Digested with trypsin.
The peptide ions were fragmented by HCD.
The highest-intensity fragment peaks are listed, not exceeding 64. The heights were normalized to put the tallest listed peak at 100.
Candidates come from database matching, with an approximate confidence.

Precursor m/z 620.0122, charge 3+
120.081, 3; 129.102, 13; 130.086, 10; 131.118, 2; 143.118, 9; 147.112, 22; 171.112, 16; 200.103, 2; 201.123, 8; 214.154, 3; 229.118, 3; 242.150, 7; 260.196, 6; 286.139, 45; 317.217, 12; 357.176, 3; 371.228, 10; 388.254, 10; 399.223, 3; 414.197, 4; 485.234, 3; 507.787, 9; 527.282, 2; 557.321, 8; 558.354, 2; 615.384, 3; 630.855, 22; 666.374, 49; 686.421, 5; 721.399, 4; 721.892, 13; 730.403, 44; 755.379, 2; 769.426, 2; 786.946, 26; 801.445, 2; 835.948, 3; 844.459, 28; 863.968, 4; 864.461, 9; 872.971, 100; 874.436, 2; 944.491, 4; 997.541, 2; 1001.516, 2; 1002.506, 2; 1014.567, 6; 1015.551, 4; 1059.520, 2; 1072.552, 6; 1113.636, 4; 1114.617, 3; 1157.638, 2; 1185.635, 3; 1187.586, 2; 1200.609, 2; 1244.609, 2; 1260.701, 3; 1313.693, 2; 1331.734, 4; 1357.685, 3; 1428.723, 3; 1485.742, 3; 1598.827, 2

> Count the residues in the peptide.
Number of residues: 19.

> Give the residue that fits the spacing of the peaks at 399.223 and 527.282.
The residue matching the gap of 128.059 is glutamine (Q), residue mass 128.059.

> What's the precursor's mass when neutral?
The m/z less the proton mass (1.00728), all multiplied by 3, is 1857.015 Da.

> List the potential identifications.
* IGDLQAFVGRDAGGIAGLK (secure, 99%)

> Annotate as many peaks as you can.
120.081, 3 [immonium F]; 129.102, 13 [y1-H2O]; 130.086, 10 [y1-NH3]; 131.118, 2 [?]; 143.118, 9 [a2]; 147.112, 22 [y1]; 171.112, 16 [b2]; 200.103, 2 [internal-QA]; 201.123, 8 [internal-DL-CO]; 214.154, 3 [internal-LQ-CO]; 229.118, 3 [internal-DL]; 242.150, 7 [internal-LQ]; 260.196, 6 [y2]; 286.139, 45 [b3]; 317.217, 12 [y3]; 357.176, 3 [internal-DLQ]; 371.228, 10 [y4-NH3]; 388.254, 10 [y4]; 399.223, 3 [b4]; 414.197, 4 [internal-GDLQ]; 485.234, 3 [?]; 507.787, 9 [y11²⁺]; 527.282, 2 [b5]; 557.321, 8 [y12²⁺]; 558.354, 2 [?]; 615.384, 3 [y7]; 630.855, 22 [y13²⁺]; 666.374, 49 [y14²⁺]; 686.421, 5 [y8]; 721.399, 4 [y15-H2O²⁺]; 721.892, 13 [y15-NH3²⁺]; 730.403, 44 [y15²⁺]; 755.379, 2 [?]; 769.426, 2 [?]; 786.946, 26 [y16²⁺]; 801.445, 2 [y9]; 835.948, 3 [y17-NH3²⁺]; 844.459, 28 [b8]; 863.968, 4 [y18-H2O²⁺]; 864.461, 9 [y18-NH3²⁺]; 872.971, 100 [y18²⁺]; 874.436, 2 [?]; 944.491, 4 [?]; 997.541, 2 [y11-NH3]; 1001.516, 2 [?]; 1002.506, 2 [?]; 1014.567, 6 [y11]; 1015.551, 4 [?]; 1059.520, 2 [?]; 1072.552, 6 [?]; 1113.636, 4 [y12]; 1114.617, 3 [?]; 1157.638, 2 [?]; 1185.635, 3 [?]; 1187.586, 2 [?]; 1200.609, 2 [?]; 1244.609, 2 [?]; 1260.701, 3 [y13]; 1313.693, 2 [?]; 1331.734, 4 [y14]; 1357.685, 3 [b14]; 1428.723, 3 [?]; 1485.742, 3 [?]; 1598.827, 2 [b17]

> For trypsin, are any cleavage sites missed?
1 (after R10).

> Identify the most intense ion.
That peak, m/z 872.971, is y18²⁺: the last 18 residues (GDLQAFVGRDAGGIAGLK), charge 2+.

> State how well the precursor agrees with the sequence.
The m/z should be 620.0109 in theory, so the error is +2.1 ppm.